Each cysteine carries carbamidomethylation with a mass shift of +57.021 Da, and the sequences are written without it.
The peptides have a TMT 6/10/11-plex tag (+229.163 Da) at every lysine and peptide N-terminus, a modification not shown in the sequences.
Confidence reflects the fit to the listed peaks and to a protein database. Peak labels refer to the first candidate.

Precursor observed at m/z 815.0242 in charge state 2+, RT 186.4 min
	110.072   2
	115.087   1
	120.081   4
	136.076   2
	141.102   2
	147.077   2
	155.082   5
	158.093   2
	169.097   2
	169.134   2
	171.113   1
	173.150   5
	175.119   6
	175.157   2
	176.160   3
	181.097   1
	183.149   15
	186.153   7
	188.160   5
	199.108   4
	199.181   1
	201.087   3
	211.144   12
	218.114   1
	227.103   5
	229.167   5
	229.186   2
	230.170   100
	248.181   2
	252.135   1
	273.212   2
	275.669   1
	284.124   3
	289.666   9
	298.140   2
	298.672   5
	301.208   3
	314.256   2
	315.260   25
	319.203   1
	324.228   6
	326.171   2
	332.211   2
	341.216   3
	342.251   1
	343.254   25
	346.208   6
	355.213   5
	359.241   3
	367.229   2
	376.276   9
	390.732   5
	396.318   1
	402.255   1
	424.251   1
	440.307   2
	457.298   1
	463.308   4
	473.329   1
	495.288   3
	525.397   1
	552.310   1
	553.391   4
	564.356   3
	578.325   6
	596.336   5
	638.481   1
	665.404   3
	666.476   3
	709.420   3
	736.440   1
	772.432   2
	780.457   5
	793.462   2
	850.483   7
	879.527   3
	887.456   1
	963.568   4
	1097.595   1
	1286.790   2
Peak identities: 376.276 [y1], 463.308 [y2], 564.356 [y3], 665.404 [y4], 736.440 [y5], 793.462 [y6], 850.483 [y7], 963.568 [y8], 1286.790 [y11], 343.254 [b1], 440.307 [b2], 553.391 [b3], 666.476 [b4], 315.260 [a1], 525.397 [a3], 638.481 [a4], 324.228 [int PLL], 341.216 [int LIGG], 230.170 [intact tag]
Call: IPLLIGGATTSK, probability 0.99
PTMs: only the fixed ones | Chemical formula: C69[13C]8H135N15[15N]2O20 | Calculated monoisotopic mass: 1628.0278 Da | Intensity explained: 51% | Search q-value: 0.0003 | Observed mass: 1628.034 Da | Order taken from the database: none

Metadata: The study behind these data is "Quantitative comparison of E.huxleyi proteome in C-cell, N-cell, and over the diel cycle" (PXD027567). organism=Emiliania huxleyi. Proteolysis was carried out with trypsin. Recorded with HCD fragmentation (instrument: Q Exactive HF).